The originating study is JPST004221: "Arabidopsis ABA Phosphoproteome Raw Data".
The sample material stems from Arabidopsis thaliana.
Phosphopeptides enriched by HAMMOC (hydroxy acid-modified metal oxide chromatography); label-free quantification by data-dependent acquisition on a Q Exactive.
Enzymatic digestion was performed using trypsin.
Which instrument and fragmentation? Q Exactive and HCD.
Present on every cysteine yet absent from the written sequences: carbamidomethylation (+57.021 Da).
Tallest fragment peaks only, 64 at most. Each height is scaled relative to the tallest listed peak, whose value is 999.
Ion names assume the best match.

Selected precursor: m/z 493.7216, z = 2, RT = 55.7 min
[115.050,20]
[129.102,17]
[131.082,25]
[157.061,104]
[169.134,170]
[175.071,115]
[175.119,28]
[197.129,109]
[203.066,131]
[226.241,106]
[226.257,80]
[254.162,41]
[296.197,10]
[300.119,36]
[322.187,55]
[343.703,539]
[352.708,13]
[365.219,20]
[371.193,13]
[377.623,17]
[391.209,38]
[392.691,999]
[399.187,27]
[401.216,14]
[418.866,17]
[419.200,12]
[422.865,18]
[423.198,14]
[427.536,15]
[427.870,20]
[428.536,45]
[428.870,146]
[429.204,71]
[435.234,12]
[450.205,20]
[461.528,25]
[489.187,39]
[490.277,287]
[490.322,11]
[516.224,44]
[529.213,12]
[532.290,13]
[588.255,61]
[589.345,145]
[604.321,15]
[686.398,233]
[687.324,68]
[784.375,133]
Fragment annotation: 175.12: y1 +R | 322.19: y2 +F | 489.19: y3 +S[Phospho] | 588.26: y4 +V | 687.32: y5 +V | 784.38: y6 +P | 392.69: y6²⁺ | 450.21: y7²⁺ +D | 203.07: b2 +SD | 300.12: b3 +P | 399.19: b4 +V | 391.21: y3-H3PO4 | 490.28: y4-H3PO4 | 589.35: y5-H3PO4 | 686.40: y6-H3PO4 | 343.70: y6-H3PO4²⁺ | 401.22: y7-H3PO4²⁺ | 175.07: a2 | 371.19: a4 | 169.13: int(PV-CO) | 197.13: int(PV) | 296.20: int(PVV)
Best candidate: SDPVVS[Phospho]FR (99%)
Elemental formula: C40H64N11O16P | Precursor error: +1.7 ppm | Explained intensity: 78% | Protein: Elongation factor 2 (LOS1, Q9ASR1) | Protein positions: 558-565 | Measured neutral mass: 985.429 Da